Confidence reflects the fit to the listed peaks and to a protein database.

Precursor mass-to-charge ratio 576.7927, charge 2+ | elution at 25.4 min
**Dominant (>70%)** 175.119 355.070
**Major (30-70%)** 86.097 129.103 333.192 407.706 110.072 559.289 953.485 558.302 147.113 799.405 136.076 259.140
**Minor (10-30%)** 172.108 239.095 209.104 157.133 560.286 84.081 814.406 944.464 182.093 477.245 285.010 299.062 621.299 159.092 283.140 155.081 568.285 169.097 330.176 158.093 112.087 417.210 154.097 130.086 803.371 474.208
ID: QAPGHLTDWK (0.90)
Elemental formula: C52H77N15O15
Calculated mass: 1151.5724 Da
Error: -1.3 ppm
Share of listed intensity explained: 42%
Bond coverage: 4 of 9
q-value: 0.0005
Protein's organism: Frankia alni
Neutral mass: 1151.571 Da
Peak annotations:
* 147.113 = y1
* 333.192 = y2
* 799.405 = y6
* 953.485 = y8
* 477.245 = y8^2
* 129.103 = y1-18
* 130.086 = y1-17
* 182.093 = b2-18
* 474.208 = b5-17
* 803.371 = b8-17
* 172.108 = a2
* 568.285 = parent-17^2
* 621.299 = int. PGHLTD
* 84.081 = imm. K-17
* 86.097 = imm. L/I
* 110.072 = imm. H
* 159.092 = imm. W

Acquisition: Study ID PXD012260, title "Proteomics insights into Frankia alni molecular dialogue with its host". Derived from Frankia alni ACN14a. The sample: strain: ACN14a. The digestion used trypsin. MS/MS acquired on Q Exactive.